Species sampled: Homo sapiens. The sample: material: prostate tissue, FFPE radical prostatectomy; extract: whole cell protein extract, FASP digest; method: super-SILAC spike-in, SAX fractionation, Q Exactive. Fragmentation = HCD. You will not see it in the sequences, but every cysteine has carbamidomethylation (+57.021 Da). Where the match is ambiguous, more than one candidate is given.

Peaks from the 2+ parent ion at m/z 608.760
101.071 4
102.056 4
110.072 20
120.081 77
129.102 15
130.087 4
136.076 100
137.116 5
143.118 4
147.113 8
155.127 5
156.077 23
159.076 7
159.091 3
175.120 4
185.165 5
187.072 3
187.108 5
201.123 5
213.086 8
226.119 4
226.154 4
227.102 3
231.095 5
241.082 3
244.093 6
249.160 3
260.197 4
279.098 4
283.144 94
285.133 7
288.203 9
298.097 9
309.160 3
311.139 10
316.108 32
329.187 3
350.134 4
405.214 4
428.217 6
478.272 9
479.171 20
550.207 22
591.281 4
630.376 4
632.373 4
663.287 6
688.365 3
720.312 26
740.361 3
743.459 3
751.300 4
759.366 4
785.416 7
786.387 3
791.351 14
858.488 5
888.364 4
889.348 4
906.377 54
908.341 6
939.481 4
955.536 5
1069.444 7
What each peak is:
  156.077 y1
  316.108 y2
  479.171 y3
  550.207 y4
  663.287 y5
  720.312 y6
  791.351 y7
  906.377 y8
  1069.444 y9
  311.139 b2
  298.097 y2-H2O
  889.348 y8-NH3
  283.144 a2
  159.076 internal N(deam)A-CO
  187.072 internal N(deam)A
  244.093 internal N(deam)AG
  279.098 internal YN(deam)
  350.134 internal YN(deam)A
  405.214 internal GLAY
  110.072 imm H
  120.081 imm F
  136.076 imm Y
Likeliest peptide: FYN(deam)AGLAYCH (confidence 99%)
Modified residues: deamidation on N3 | Calculated mass: 1215.5019 Da | Intensity explained: 72% | Protein match: Retinol dehydrogenase 11 (RDH11, Q8TC12) | Species: Homo sapiens | Neutral mass: 1215.505 Da